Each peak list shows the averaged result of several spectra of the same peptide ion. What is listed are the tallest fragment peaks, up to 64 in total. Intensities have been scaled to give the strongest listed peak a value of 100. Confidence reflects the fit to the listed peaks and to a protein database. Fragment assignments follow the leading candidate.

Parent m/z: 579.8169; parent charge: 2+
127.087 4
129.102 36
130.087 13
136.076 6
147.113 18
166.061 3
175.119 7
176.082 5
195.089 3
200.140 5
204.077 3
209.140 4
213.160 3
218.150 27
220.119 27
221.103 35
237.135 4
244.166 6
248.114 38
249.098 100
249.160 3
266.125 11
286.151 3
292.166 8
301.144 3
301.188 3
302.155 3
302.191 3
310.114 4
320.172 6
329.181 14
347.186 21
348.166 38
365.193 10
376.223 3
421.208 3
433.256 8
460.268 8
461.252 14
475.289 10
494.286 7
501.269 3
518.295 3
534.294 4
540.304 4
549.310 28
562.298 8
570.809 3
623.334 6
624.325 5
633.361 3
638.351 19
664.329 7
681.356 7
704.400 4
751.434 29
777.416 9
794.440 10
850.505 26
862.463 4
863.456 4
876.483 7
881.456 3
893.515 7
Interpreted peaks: 147.113 = y1, 218.150 = y2, 475.289 = y4, 681.356 = y5, 794.440 = y6, 893.515 = y7, 266.125 = b2, 365.193 = b3, 129.102 = y1-H2O, 130.087 = y1-NH3, 200.140 = y2-H2O, 329.181 = y3-H2O, 664.329 = y5-NH3, 777.416 = y6-NH3, 876.483 = y7-NH3, 248.114 = b2-H2O, 249.098 = b2-NH3, 348.166 = b3-NH3, 460.268 = b4-H2O, 461.252 = b4-NH3, 570.809 = parent-H2O(2+), 209.140 = internal-HV-CO, 213.160 = internal-VI, 237.135 = internal-HV, 136.076 = immonium Y
Ranking:
#1 QHVIY(carb)KEAK | high
PTMs: carbamylation on Y5 | Chemical formula: C52H83N15O15 | Matched intensity: 56% | Bond coverage: 6 of 8 | Protein's organism: Escherichia coli

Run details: The sample was taken from Escherichia coli. For these spectra the fragmentation method was HCD.